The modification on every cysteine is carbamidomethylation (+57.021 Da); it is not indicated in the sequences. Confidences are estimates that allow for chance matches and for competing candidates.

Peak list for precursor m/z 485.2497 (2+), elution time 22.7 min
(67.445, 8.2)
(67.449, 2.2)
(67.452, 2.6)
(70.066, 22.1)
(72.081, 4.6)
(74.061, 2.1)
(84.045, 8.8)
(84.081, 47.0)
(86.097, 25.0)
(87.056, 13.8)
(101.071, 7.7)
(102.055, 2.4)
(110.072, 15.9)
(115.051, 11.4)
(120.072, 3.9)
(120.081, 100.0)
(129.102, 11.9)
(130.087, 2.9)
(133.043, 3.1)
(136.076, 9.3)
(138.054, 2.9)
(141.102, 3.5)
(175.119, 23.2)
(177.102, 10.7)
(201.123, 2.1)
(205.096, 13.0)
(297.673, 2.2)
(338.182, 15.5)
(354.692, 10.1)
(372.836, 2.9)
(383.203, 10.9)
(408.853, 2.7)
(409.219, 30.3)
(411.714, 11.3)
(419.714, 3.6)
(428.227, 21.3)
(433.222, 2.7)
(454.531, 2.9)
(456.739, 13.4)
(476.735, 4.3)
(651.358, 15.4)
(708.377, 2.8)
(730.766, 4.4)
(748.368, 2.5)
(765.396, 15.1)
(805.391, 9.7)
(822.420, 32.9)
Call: FGNK[+114.0429]AYR (prob. 0.99)
Chemical formula: C43H64N14O12 | Monoisotopic mass: 968.4828 Da | Error: +2.1 ppm | Share of listed intensity explained: 59% | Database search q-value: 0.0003 | Protein: Serine/threonine-protein phosphatase 2A activator (Ptpa, P58389) | Position in protein: 100-106 | Taxon: Mus musculus
Assignments: imm(N) 87.056 | imm(F) 120.081 | imm(Y) 136.076 | y1 175.119 | a2 177.102 | b2 205.096 | y2 338.182 | y5 2+ 383.203 | y3 409.219 | y6 2+ 411.714 | internal NK[+114.0429]A 428.227 | precursor-NH3 2+ 476.735 | y4 651.358 | y5-NH3 748.368 | y5 765.396 | y6-NH3 805.391 | y6 822.420

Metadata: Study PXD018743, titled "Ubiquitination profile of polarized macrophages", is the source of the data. Organism of origin: Mus musculus. Sample conditions: material: macrophages; treatment: interleukin-4; extract: K-ε-GG ubiquitin remnant peptide enrichment. Proteolytic enzyme: trypsin. Mass spectrometer: Q Exactive. Fragmentation method: HCD.